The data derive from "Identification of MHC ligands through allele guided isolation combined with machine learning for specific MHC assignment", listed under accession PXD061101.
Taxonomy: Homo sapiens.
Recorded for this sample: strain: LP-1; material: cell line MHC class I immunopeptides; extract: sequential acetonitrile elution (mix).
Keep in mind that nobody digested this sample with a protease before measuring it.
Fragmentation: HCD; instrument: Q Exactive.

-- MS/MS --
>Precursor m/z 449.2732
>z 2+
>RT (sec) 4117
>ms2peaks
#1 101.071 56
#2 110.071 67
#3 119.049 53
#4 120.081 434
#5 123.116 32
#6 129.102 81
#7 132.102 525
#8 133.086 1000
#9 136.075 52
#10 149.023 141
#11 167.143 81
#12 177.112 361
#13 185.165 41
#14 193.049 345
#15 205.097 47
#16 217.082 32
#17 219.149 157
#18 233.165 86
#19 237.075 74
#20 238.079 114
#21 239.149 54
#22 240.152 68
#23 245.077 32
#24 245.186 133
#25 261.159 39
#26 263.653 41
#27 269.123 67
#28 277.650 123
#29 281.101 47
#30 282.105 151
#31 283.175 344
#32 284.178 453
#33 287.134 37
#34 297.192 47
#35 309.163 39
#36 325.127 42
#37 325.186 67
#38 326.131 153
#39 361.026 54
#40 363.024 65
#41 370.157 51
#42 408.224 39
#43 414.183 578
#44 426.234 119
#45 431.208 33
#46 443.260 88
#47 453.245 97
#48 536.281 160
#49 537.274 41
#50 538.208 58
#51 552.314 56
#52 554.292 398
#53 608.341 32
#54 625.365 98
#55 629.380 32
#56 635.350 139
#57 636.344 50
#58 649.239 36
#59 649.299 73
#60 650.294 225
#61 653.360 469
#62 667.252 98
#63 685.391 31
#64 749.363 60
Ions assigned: 101.071 Imm-Q | 132.102 y1+ | 245.186 y2+ | 297.192 a3+ | 325.186 b3+ | 408.224 b4-H2O+ | 426.234 b4+ | 536.281 b5-H2O+ | 554.292 b5+ | 625.365 a6+ | 635.350 b6-H2O+ | 653.360 b6+
Proposed sequence: LPNTQVLL 90%
Modifications: none | Formula: C41H72N10O12 | Precursor error: -1.4 ppm | Matched intensity: 25% | Bond coverage: 5 of 7 | Precursor neutral mass: 896.532 Da | Order not fixed by the main ion series: L1-N3